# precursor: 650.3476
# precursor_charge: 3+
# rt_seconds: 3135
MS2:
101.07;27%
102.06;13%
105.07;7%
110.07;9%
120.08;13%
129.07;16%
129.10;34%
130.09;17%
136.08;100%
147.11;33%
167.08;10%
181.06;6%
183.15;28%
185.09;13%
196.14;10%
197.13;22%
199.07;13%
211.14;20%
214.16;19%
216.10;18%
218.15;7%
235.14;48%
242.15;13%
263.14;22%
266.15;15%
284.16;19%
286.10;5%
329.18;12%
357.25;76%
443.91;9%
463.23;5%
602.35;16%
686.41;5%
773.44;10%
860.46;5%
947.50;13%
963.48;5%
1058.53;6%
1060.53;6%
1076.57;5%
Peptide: VYSQPSVLQSSSESLPIK
How sure: fairly confident
PTMs: none
Molecular formula: C86H141N21O30
Precursor mass error: +2.9 ppm
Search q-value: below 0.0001
Precursor neutral mass: 1948.021 Da
Identified fragments:
| m/z | ion |
|---|---|
| 101.07 | imm. Q |
| 102.06 | imm. E |
| 129.10 | y1-H2O |
| 130.09 | y1-NH3 |
| 136.08 | imm. Y |
| 147.11 | y1 |
| 167.08 | internal PS-H2O |
| 183.15 | internal LP-CO |
| 185.09 | internal PS |
| 211.14 | internal LP |
| 214.16 | internal LQ-CO |
| 216.10 | internal SQ |
| 235.14 | a2 |
| 242.15 | internal LQ |
| 263.14 | b2 |
| 266.15 | internal PSV-H2O |
| 284.16 | internal PSV |
| 329.18 | internal LQS |
| 357.25 | y3 |
| 686.41 | y6 |
| 773.44 | y7 |
| 860.46 | y8 |
| 947.50 | y9 |
| 1058.53 | y10-NH3 |

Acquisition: Recorded for this sample: material: cell pellet. Proteolysis: trypsin. Data acquired on Q Exactive.